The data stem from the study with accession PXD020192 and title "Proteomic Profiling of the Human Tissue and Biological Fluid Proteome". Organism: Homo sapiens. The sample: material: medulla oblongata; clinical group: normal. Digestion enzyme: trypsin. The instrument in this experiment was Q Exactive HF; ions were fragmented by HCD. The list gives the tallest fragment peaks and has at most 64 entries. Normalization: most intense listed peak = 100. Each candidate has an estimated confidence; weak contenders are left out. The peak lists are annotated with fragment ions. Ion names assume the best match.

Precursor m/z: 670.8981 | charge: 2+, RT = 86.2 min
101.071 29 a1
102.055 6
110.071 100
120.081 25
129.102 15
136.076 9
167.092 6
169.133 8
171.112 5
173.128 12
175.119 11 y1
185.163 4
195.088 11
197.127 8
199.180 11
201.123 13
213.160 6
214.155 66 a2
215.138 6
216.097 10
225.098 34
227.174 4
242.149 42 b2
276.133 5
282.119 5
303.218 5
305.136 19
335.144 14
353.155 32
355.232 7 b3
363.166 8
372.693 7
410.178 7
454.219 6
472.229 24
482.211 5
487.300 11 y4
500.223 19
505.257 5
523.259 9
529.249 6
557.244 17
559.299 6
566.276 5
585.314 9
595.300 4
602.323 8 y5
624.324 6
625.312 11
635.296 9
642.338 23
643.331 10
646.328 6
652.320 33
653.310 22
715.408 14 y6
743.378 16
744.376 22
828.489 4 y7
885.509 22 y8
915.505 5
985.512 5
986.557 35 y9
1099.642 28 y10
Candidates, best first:
* [+57.0215]-ALLTGLLDLQAR	0.65
Observed mass: 1339.782 Da